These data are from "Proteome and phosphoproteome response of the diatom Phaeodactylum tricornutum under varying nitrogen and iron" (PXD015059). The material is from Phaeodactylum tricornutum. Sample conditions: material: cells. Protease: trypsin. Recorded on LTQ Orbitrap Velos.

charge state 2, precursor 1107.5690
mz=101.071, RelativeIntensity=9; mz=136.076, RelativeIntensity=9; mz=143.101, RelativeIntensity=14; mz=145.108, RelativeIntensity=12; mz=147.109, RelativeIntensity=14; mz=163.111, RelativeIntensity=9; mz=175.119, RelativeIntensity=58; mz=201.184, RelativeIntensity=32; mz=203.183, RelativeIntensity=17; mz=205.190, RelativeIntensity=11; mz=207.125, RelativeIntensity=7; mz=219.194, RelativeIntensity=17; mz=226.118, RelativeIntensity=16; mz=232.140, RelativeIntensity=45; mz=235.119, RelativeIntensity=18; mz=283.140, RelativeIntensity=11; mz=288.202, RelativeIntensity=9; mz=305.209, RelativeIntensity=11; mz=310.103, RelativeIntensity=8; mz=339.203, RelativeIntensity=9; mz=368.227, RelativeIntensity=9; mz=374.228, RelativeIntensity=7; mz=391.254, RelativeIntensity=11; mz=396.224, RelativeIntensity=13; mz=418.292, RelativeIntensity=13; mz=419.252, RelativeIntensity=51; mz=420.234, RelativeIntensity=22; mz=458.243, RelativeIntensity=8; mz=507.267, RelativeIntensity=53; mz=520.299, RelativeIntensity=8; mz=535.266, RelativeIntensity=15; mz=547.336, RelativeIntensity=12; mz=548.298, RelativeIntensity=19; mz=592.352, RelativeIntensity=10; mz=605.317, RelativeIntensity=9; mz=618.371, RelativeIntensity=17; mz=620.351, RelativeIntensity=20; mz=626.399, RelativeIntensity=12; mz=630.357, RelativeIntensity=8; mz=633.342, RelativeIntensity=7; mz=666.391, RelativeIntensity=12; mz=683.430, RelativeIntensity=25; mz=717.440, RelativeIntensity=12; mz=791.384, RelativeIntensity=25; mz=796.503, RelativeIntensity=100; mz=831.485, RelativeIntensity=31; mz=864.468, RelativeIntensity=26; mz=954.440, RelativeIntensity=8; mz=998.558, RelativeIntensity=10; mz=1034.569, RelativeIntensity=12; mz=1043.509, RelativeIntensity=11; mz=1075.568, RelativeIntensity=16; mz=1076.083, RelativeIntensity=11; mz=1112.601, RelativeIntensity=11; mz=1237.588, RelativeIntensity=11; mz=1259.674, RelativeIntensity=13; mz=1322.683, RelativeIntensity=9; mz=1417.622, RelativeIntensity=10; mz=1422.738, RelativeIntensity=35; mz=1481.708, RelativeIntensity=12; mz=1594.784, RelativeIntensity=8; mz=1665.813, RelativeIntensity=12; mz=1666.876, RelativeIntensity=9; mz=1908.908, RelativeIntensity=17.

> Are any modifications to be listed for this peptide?
Yes. Mods: an iTRAQ 8-plex tag on the N-terminus and carbamidomethylation on C5.

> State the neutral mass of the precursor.
Applying (m/z − 1.00728) × 2 yields 2213.123 Da.

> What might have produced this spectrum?
[iTRAQ8plex]-SDLLC[Carbamidomethyl]GTEGLPHLVADGR [95%]

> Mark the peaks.
* 175.119 = y1
* 232.140 = y2
* 305.209 = intact tag
* 507.267 = b2
* 592.352 = a3
* 620.351 = b3
* 630.357 = y6
* 864.468 = y8
* 1034.569 = y10
* 1237.588 = b9
* 1481.708 = y14
* 1594.784 = y15
Another precursor seems to contribute: [iTRAQ8plex]-NEGADYFNSDIGPQILR (2+, m/z 1107.06): y2 288.202, b2 548.298, b3 605.317, y5 626.399, b5 791.384, y7 796.503, b6 954.440, y9 998.558, y10 1112.601, y11 1259.674, y12 1422.738, y15 1665.813